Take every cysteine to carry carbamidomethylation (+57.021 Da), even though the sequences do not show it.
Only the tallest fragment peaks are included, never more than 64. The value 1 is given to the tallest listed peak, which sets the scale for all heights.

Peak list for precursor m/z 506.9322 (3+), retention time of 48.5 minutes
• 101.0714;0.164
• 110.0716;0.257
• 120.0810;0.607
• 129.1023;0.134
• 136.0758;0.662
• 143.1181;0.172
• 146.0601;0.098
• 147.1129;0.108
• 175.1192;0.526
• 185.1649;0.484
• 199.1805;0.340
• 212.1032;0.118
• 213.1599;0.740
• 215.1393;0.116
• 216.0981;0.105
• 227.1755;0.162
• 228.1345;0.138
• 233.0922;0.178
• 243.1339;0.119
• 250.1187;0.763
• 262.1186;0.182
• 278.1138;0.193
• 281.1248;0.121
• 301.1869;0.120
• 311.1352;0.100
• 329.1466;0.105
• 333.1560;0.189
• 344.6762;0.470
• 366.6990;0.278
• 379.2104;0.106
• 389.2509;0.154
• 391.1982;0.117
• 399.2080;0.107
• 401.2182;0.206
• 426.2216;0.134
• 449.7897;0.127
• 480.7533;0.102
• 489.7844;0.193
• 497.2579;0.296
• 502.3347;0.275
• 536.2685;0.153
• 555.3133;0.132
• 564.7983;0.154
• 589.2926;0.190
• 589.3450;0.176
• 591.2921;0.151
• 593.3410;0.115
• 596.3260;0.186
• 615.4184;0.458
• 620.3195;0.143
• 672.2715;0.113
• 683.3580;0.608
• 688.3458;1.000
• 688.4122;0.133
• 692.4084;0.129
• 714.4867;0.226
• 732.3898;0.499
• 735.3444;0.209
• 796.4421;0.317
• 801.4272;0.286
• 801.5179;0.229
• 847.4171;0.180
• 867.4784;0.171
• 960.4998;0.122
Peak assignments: 175.12 (y1 +R); 426.22 (y3 +HN); 497.26 (y4 +A); 596.33 (y5 +V); 683.36 (y6 +S); 796.44 (y7 +L); 867.48 (y8 +A); 564.80 (y11++ +GGF); 278.11 (b2 +NY); 391.20 (b3 +L); 250.12 (a2); 228.13 (int(LGG)); 262.12 (int(GGF)); 333.16 (int(GGFA)); 110.07 (immonium H); 120.08 (immonium F); 136.08 (immonium Y)
Best match: NYLGGFALSVAHNR
Confidence: near certain, 99%
Calculated monoisotopic mass: 1517.7739 Da
Bonds covered: 9 of 13
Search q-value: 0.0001
Source protein: Tyrosine-protein kinase SYK (Syk, P48025)
Residues: 45-58
Neutral mass: 1517.775 Da
Further peaks fit a co-eluting peptide: LLEAQIATGGIIDPVHSHR/4 at m/z 507.53, with 227.18 (b2); 399.21 (y3); 536.27 (y4); 555.31 (b5); 732.39 (y6); 847.42 (y7); 960.50 (y8)

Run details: Sampled organism(s): Mus musculus. Conditions of this sample: strain: T. gondii ME49 expressing GFP and luciferase; material: bone marrow-derived dendritic cells; treatment: Toxoplasma gondii infection; time: 2 h post-infection. Proteins were cut into peptides with trypsin. Acquisition: HCD on Q Exactive HF.